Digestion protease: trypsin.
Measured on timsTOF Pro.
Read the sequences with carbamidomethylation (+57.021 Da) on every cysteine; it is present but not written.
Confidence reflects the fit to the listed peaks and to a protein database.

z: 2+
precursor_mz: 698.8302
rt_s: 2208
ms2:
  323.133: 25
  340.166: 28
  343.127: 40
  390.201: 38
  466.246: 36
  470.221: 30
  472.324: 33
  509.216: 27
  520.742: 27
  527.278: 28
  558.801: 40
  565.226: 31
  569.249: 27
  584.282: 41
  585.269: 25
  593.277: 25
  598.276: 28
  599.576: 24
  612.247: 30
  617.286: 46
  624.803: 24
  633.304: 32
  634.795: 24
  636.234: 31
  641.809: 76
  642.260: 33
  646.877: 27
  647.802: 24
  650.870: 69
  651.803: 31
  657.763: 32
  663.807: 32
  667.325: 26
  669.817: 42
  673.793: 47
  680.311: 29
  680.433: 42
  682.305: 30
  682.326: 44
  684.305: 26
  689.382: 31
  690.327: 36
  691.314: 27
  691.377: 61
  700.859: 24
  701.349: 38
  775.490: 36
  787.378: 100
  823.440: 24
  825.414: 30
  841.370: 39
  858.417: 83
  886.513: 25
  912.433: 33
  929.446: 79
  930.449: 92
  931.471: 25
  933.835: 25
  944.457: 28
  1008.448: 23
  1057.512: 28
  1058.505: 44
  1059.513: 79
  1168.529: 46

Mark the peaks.
y4+ 466.246; y7+ +SSF 787.378; y8+ +A 858.417; y9+ +A 929.446; y10+ +Q 1057.512; y12++ +PQ 641.809; b3+ +NPQ 340.166; y6-H2O+ 682.326; y9-NH3+ 912.433; y10-NH3++ 520.742; y11-NH3+ 1168.529; y11-H2O++ 584.282; y12-NH3++ 633.304; b3-NH3+ 323.133; b6-NH3+ 593.277; b7-NH3+ 680.311; precursor-NH3++ 690.327; y9+ M+1 930.449

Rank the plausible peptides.
NPQQAASSFGPHR, 99%

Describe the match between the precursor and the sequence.
We calculate m/z 698.8395, so the error is -13.2 ppm.